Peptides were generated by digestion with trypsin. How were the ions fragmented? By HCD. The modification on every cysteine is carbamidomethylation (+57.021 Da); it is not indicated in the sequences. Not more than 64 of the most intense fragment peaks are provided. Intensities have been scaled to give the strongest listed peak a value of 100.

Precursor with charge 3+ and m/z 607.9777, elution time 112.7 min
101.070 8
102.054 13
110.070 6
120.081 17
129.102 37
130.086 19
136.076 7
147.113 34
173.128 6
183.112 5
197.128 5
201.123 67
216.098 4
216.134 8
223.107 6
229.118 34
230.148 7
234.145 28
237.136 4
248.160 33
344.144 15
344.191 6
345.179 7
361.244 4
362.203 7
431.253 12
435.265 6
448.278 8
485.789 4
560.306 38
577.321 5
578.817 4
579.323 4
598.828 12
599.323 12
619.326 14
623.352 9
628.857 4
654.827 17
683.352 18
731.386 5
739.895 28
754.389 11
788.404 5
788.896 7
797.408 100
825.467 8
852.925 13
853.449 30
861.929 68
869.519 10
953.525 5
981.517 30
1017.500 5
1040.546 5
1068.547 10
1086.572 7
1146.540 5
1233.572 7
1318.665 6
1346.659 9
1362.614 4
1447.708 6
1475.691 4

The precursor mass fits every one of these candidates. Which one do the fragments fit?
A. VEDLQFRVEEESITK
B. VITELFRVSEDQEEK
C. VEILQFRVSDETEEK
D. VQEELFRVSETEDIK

VEDLQFRVEEESITK, listed as A.

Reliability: 99%
Peak labels:
797.408 y13^2
861.929 y14^2
201.123 a2
129.102 y1-18
147.113 y1
229.118 b2
248.160 y2
739.895 y12^2
130.086 y1-17
683.352 y11^2
120.081 imm(F)
344.144 b3
619.326 y10^2
102.054 imm(E)
852.925 y14-18^2
431.253 y4-17
101.070 imm(Q)
448.278 y4
230.148 y2-18
788.896 y13-17^2
577.321 y5
788.404 y13-18^2
731.386 y12-17^2
361.244 y3